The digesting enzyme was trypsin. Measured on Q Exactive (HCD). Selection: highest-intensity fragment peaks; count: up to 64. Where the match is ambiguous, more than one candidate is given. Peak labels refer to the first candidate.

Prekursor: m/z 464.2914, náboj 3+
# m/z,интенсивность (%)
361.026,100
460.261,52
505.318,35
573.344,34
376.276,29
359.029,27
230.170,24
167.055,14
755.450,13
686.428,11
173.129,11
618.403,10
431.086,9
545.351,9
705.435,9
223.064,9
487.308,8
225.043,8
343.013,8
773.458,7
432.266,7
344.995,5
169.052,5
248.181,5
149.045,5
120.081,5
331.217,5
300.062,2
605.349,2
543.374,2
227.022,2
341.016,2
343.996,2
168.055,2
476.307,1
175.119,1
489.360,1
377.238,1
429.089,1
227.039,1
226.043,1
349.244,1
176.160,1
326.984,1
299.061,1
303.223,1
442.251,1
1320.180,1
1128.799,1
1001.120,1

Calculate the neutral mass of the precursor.
From (m/z − 1.00728) × 3 we get 1389.852 Da.

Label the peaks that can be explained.
376.276 is y1, 505.318 is y2, 618.403 is y3, 705.435 is y4, 331.217 is b1, 460.261 is b2, 573.344 is b3, 686.428 is b4, 773.458 is b5, 487.308 is y2-H2O, 442.251 is b2-H2O, 755.450 is b5-H2O, 303.223 is a1, 432.266 is a2, 545.351 is a3, 230.170 is whole tag

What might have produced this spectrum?
[TMT6plex]-TEILSLEK[TMT6plex] [99%]